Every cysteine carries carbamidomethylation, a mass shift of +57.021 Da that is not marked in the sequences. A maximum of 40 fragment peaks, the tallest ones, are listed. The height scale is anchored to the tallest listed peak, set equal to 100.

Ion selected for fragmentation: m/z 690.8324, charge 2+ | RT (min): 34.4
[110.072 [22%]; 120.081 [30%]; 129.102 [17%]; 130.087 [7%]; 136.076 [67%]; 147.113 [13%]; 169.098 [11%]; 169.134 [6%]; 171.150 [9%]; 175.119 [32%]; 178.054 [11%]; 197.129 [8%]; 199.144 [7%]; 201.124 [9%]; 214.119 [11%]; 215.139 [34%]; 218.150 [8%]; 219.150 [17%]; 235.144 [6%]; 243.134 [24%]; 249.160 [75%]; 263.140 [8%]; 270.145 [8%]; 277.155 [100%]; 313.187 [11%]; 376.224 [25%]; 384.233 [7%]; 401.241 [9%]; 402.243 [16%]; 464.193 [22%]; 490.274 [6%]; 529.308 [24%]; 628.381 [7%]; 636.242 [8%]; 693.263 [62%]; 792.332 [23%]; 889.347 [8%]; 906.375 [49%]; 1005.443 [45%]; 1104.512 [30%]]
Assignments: [(175.119, "y(1)"), (464.193, "y(3)"), (636.242, "y(5)"), (693.263, "y(6)"), (792.332, "y(7)"), (906.375, "y(8)"), (1005.443, "y(9)"), (1104.512, "y(10)"), (277.155, "b(2)"), (376.224, "b(3)"), (889.347, "y(8)-NH3"), (249.160, "a(2)"), (171.150, "int(VV-CO)"), (199.144, "int(VV)"), (214.119, "int(VN)"), (235.144, "int(YV-CO)"), (263.140, "int(YV)"), (313.187, "int(VVN)"), (136.076, "immonium Y")]
Match: IYVVNVGGDCER [99%]
Calculated mass: 1379.6503 Da
Backbone bonds with an ion: 8 of 11
Measured neutral mass: 1379.650 Da

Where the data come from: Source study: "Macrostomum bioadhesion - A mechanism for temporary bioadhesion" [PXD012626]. The sample was taken from Macrostomum lignano. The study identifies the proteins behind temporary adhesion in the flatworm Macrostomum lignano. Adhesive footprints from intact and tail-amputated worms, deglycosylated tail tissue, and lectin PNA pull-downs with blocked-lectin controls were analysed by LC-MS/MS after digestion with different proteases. Proteolysis: trypsin. Spectra from Q Exactive, fragmentation method HCD.